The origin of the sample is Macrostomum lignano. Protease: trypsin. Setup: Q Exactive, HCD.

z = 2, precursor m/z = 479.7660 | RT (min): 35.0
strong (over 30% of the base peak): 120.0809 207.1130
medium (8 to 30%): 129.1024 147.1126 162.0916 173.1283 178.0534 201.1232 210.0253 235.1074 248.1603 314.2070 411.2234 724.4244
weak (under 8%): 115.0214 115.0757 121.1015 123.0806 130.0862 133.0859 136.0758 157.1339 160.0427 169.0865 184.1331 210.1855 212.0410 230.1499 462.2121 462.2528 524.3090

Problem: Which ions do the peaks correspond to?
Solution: 147.1126 -> y1 +K, 248.1603 -> y2 +T, 411.2234 -> y3 +Y, 524.3090 -> y4 +L, 724.4244 -> y6 +SL, 235.1074 -> b2 +SF, 129.1024 -> y1-H2O, 130.0862 -> y1-NH3, 230.1499 -> y2-H2O, 207.1130 -> a2, 173.1283 -> internal SL-CO, 201.1232 -> internal SL, 314.2070 -> internal SLL, 120.0809 -> Imm-F, 136.0758 -> Imm-Y

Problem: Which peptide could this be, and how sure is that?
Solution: SFSLLYTK (99%)